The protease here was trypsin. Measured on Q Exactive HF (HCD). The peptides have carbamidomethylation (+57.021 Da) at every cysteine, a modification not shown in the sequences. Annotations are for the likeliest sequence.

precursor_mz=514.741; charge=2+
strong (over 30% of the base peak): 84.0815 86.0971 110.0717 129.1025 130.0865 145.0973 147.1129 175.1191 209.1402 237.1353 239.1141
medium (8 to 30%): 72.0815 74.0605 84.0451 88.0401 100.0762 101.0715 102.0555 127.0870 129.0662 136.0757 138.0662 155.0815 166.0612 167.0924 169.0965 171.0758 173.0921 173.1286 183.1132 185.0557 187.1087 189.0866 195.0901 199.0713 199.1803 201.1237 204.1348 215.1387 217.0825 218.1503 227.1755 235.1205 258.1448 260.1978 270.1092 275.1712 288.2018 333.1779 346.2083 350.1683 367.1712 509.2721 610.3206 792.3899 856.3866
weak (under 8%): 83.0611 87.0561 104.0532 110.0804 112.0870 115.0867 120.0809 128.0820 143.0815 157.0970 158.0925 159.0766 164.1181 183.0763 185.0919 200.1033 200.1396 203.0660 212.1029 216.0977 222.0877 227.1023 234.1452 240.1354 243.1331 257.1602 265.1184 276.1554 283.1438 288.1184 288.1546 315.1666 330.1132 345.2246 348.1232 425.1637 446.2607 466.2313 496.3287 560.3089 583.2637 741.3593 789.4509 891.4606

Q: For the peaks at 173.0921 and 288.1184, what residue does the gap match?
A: gap=115.0263; residue=aspartate (D); residue mass=115.0269

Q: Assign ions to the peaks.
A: imm(T) at 74.0605 | imm(Q-NH3) at 84.0451 | imm(K-NH3) at 84.0815 | imm(D) at 88.0401 | imm(Q) at 101.0715 | imm(M) at 104.0532 | y1-H2O+ at 129.1025 | y1-NH3+ at 130.0865 | imm(Y) at 136.0757 | a2+ at 145.0973 | y1+ at 147.1129 | b2-H2O+ at 155.0815 | b2+ at 173.0921 | y2-H2O+ at 257.1602 | y2-NH3+ at 258.1448 | b3-H2O+ at 270.1092 | y2+ at 275.1712 | b3+ at 288.1184 | int TDM-H2O at 330.1132 | y3+ at 346.2083 | int TDM at 348.1232 | y4+ at 509.2721 | y5+ at 610.3206 | y6+ at 741.3593 | y7+ at 856.3866

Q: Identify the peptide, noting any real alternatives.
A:
1) ATDMTYAQK (very strong)

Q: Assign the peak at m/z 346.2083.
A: m/z 346.2083, ion y3+, the last 3 residues (AQK), charge 1+.

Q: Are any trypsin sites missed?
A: No site was missed.

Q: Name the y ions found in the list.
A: y1, y2, y3, y4, y5, y6 and y7.